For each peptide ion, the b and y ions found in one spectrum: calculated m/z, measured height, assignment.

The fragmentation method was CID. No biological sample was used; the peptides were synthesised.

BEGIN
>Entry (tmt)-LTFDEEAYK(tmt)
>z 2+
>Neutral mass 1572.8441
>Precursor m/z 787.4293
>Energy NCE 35
Mass	RA	label
343.254	20	b1
376.276	22	y1
444.302	14	b2
539.339	23	y2
591.370	9	b3
610.376	36	y3
706.397	100	b4
739.419	24	y4
835.440	19	b5
868.461	81	y5
964.482	32	b6
983.488	22	y6
1035.520	23	b7
1130.557	27	y7
1198.583	18	b8
1231.604	51	y8
END

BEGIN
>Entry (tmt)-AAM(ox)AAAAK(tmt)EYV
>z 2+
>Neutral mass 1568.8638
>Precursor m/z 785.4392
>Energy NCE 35
Mass	RA	label
301.207	20	b1
372.244	26	b2
455.266	15	y6^2+
519.280	11	b3
526.303	14	y8^2+
580.847	33	b8^2+
590.317	16	b4
599.821	9	y9^2+
645.368	100	b9^2+
661.354	18	b5
726.900	94	b10^2+
732.391	17	b6
767.450	27	y4
803.428	12	b7
838.487	33	y5
909.524	40	y6
980.561	33	y7
1051.599	33	y8
1198.634	10	y9
1269.671	14	y10
END

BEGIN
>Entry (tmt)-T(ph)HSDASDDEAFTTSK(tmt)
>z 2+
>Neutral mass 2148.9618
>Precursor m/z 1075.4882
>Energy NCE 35
Mass	RA	label
376.276	2	y1
411.184	2	b1
463.308	5	y2
548.243	12	b2
564.355	3	y3
634.237	2	b9^2+
665.403	9	y4
669.756	5	b10^2+
750.302	11	b4
758.354	2	y12^2+
812.472	5	y5
821.339	2	b5
870.400	4	y14^2+
883.509	14	y6
887.854	9	b14^2+
908.371	2	b6
1012.551	100	y7
1023.398	12	b7
1127.578	24	y8
1138.425	7	b8
1242.605	5	y9
1267.468	3	b9
1329.637	6	y10
1338.505	3	b10
1400.674	18	y11
1485.573	3	b11
1515.701	4	y12
1586.621	1	b12
1602.733	3	y13
1739.792	11	y14
END

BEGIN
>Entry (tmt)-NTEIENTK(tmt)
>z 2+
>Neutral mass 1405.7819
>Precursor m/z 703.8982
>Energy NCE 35
Mass	RA	label
344.213	37	b1
360.708	2	y4^2+
376.276	35	y1
417.250	7	y5^2+
445.261	25	b2
477.323	32	y2
532.295	8	y7^2+
574.303	100	b3
591.366	73	y3
687.387	56	b4
720.409	50	y4
816.430	69	b5
833.493	74	y5
930.473	33	b6
962.536	28	y6
1031.521	10	b7
1063.583	43	y7
END

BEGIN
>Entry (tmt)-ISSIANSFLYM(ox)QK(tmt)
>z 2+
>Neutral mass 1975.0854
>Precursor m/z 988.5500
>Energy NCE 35
Mass	RA	label
343.254	38	b1
376.276	37	y1
430.286	29	b2
504.334	30	y2
517.318	58	b3
630.402	100	b4
651.370	30	y3
673.852	5	y9^2+
701.440	72	b5
773.910	3	y11^2+
814.433	54	y4
815.482	69	b6
817.427	26	y12^2+
902.514	51	b7
927.517	40	y5
1049.583	46	b8
1074.586	28	y6
1161.618	35	y7
1162.667	96	b9
1275.661	40	y8
1325.730	49	b10
1346.698	58	y9
1459.782	12	y10
1472.766	13	b11
1546.814	15	y11
1600.824	19	b12
1633.846	45	y12
END